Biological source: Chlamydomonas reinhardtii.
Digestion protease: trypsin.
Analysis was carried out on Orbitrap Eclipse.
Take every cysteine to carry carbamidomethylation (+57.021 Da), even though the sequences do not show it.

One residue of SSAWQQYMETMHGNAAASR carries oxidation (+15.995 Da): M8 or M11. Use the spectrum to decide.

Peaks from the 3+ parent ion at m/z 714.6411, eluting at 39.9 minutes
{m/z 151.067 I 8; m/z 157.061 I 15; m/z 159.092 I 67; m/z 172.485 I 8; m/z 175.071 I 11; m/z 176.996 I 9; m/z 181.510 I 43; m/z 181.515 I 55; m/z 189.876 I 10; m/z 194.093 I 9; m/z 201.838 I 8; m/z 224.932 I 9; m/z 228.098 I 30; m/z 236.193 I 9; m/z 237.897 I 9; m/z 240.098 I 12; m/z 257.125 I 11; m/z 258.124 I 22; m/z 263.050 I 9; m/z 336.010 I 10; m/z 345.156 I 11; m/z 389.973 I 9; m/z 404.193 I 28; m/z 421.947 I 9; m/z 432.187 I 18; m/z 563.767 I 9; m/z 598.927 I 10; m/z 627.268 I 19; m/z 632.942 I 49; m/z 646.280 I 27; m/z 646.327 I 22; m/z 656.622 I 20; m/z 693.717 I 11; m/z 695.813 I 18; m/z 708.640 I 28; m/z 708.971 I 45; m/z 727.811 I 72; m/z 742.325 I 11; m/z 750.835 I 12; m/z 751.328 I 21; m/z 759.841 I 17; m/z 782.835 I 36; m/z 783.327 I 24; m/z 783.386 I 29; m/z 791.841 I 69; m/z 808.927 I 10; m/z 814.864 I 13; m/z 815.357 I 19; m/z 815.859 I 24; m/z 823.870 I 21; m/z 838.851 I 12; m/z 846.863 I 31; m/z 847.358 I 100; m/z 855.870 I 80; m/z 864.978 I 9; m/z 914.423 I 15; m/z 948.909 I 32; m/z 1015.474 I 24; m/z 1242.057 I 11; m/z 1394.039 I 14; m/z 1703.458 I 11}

The modified site is M8, giving SSAWQQYM[+15.9949]ETMHGNAAASR. The evidence from y9 at 914.423 and y10 at 1015.474 fits M8 and not M11.

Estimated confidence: very high
Peak labels: y7 = 646.33; y8 = 783.39; y9 = 914.42; y10 = 1015.47; y12²⁺ = 646.28; y13²⁺ = 727.81; y14²⁺ = 791.84; y15²⁺ = 855.87; y16²⁺ = 948.91; y16³⁺ = 632.94; y17³⁺ = 656.62; b2 = 175.07; b4 = 432.19; y13-CH4SO²⁺ = 695.81; y14-CH4SO²⁺ = 759.84; y14-H2O²⁺ = 782.84; y14-NH3²⁺ = 783.33; y15-CH4SO²⁺ = 823.87; y15-H2O²⁺ = 846.86; y15-NH3²⁺ = 847.36; b2-H2O = 157.06; b3-H2O = 228.10; a4 = 404.19; precursor-H2O³⁺ = 708.64; precursor-NH3³⁺ = 708.97; internal-QQ = 257.13; internal-AW = 258.12; internal-SAW = 345.16; Imm-W = 159.09